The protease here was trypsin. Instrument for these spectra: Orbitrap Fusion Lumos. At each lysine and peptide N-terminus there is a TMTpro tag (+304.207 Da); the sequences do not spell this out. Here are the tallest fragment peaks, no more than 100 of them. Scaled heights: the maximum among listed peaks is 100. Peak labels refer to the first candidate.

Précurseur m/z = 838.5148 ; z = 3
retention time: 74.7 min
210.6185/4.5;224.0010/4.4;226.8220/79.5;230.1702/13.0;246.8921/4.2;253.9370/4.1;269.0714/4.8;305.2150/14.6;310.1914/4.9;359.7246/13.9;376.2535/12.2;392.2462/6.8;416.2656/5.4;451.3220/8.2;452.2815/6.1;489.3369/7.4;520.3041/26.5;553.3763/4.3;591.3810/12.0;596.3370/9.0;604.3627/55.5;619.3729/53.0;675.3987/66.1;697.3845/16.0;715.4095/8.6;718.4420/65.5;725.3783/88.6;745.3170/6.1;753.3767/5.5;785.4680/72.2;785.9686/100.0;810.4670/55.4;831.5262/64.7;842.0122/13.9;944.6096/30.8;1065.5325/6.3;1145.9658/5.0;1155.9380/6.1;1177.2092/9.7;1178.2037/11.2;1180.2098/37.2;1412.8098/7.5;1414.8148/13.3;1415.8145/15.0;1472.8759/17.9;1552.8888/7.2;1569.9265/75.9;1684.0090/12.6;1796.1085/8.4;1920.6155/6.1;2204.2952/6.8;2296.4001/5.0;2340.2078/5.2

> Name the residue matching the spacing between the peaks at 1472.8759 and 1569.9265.
Peak-to-peak difference 97.0506; matches proline (P), residue mass 97.0528.

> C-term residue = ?
The residue is arginine (R).

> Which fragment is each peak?
715.4095 -> y6, 1472.8759 -> y10, 1569.9265 -> y11 +P, 785.4680 -> y11^2+, 842.0122 -> y12^2+ +L, 1796.1085 -> y13 +L, 392.2462 -> b1 +S, 520.3041 -> b2 +Q, 619.3729 -> b3 +V, 718.4420 -> b4 +V, 831.5262 -> b5 +L, 944.6096 -> b6 +L, 1552.8888 -> y11-17, 591.3810 -> a3, 305.2150 -> tag ion, 785.9686 -> y11^2+ M+1

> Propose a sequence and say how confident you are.
* SQVVLLPPVKEQAEIVR - 0.99

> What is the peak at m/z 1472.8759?
Ion y10 is the peak at m/z 1472.8759: the last 10 residues (PVKEQAEIVR), charge 1+.

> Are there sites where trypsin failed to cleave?
Uncut after K10; total 1.

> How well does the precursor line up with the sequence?
Taking 838.5152 as the calculated m/z, the error equals -0.5 ppm.

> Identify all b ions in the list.
b1, b2, b3, b4, b5 and b6.